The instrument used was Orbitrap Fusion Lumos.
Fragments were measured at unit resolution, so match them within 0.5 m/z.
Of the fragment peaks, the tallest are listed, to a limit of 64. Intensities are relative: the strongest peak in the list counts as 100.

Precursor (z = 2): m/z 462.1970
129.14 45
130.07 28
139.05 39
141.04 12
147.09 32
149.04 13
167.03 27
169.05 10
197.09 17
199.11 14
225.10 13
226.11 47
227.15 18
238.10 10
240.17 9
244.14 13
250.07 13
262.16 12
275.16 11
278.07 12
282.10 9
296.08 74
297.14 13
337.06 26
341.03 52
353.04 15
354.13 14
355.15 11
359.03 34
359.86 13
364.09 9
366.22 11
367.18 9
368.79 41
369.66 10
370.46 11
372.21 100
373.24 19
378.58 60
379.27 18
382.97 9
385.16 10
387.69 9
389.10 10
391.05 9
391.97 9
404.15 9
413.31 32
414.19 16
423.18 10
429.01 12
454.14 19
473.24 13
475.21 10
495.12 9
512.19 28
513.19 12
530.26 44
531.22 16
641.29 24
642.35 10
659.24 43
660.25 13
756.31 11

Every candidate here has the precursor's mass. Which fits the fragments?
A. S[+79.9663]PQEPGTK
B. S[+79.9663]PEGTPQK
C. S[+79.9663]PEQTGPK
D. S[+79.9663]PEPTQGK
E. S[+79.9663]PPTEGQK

Answer: B

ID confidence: 0.99
Ion assignments:
mz,ion
147.09,y1 +K
275.16,y2 +Q
372.21,y3 +P
473.24,y4 +T
530.26,y5 +G
659.24,y6 +E
756.31,y7 +P
378.58,y7 2+
129.14,y1-H2O
167.03,b2-H3PO4
296.08,b3-H3PO4
353.04,b4-H3PO4
454.14,b5-H3PO4
366.22,a3
413.31,parent-H3PO4 2+
373.24,y3 isotope
531.22,y5 isotope
660.25,y6 isotope